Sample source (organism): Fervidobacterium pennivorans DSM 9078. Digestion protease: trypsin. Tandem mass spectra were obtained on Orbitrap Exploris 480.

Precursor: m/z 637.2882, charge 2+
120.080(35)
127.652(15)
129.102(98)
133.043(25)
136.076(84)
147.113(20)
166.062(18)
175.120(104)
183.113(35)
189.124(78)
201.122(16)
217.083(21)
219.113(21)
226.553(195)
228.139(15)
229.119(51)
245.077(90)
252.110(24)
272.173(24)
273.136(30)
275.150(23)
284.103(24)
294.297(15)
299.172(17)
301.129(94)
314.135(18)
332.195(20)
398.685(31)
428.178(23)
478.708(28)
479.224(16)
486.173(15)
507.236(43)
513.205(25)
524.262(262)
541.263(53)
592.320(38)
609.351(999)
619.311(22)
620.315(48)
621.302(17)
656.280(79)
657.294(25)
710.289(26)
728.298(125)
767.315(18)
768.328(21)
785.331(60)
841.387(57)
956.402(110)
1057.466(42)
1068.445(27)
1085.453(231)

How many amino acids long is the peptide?
11 residues in total.

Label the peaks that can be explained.
189.124	y2+ +VA
301.129	b2+ +YH
513.205	b4+ +PD
728.298	b6+ +TN
841.387	b7+ +L
956.402	b8+ +D
478.708	b8++
1085.453	b9+ +E
710.289	b6-H2O+
1068.445	b9-NH3+
273.136	a2+
314.135	internal PDT
428.178	internal PDTN
541.263	internal PDTNL
136.076	imm(Y)

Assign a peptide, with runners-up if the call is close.
YHPDTNLDEVA
Conf.: 99%

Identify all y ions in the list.
y2.

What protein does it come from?
Glutamate dehydrogenase (Ferpe_1357, H9UD41), residues 83 to 93.